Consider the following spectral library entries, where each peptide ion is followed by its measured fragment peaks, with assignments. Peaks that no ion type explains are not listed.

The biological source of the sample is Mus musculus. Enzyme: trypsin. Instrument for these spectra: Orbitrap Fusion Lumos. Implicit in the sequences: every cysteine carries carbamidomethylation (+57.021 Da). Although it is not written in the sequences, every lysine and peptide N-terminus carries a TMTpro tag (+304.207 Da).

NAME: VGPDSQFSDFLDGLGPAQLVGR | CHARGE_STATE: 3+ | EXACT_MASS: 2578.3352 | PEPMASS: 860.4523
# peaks
(120.081 100.0) immonium F
(175.120 12.9) y1
(232.142 27.0) y2
(404.284 46.0) b1
(444.294 13.4) y4
(461.305 29.9) b2
(643.391 13.3) y6
(673.380 42.3) b4
(740.447 31.9) y7
(760.421 9.4) b5
(797.464 78.4) y8
(870.466 11.7) b6-H2O
(888.475 62.5) b6
(967.575 43.6) y10
(1082.609 23.3) y11
Posterior probability: 0.99

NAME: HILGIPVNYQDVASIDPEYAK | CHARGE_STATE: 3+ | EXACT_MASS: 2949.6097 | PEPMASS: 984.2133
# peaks
(101.072 3.4) immonium Q
(110.072 9.1) immonium H
(136.076 10.7) immonium Y
(169.134 12.1) internal PV-CO
(197.129 8.4) internal PV
(199.108 6.0) internal PE-CO
(227.104 7.9) internal PE
(244.094 4.9) internal QD
(250.120 8.2) internal NY-CO
(278.115 4.8) internal NY
(305.215 9.2) cleaved tag
(311.173 25.2) internal PVN
(334.727 3.6) b3^2+
(363.237 28.3) b4^2+
(390.168 3.4) internal PEY
(406.175 3.8) internal NYQ
(407.156 6.4) internal YQD
(414.279 7.0) a1
(419.779 13.7) b5^2+
(442.275 41.3) b1
(451.322 30.9) y1
(456.263 4.5) y5^2+
(468.305 4.7) b6^2+
(474.238 9.5) internal PVNY
(517.841 3.8) b7^2+
(521.204 6.5) internal NYQD
(522.359 23.5) y2
(527.365 8.1) a2
(555.360 28.9) b2
(574.858 6.7) b8^2+
(602.297 5.6) internal PVNYQ
(668.443 25.1) b3
(685.423 21.3) y3
(717.322 19.9) internal PVNYQD
(725.466 65.2) b4
(777.937 6.6) b11^2+
(778.440 7.4) b11^2+ iso1
(810.555 28.6) a5
(814.467 7.5) y4
(838.550 100.0) b5
(911.520 50.1) y5
(1026.548 14.4) y6
(1034.674 8.4) b7
(1148.717 4.6) b8
(1226.669 3.9) y8
(1297.698 4.0) y9
Posterior probability: 0.99

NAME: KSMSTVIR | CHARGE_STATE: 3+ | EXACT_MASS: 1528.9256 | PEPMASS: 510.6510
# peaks
(112.088 8.2) immonium R-NH3
(158.093 13.6) y1-NH3
(175.120 100.0) y1
(271.178 6.8) y2-NH3
(288.204 6.9) y2
(305.215 12.2) cleaved tag
(412.784 7.0) b2^2+
(512.811 10.4) b4-H2O^2+
(521.816 15.2) b4^2+
(563.332 13.9) b5-H2O^2+
(572.340 30.8) b5^2+
(575.353 8.9) y5
(621.874 6.7) b6^2+
(706.392 7.4) y6
(793.428 22.5) y7
Posterior probability: 0.99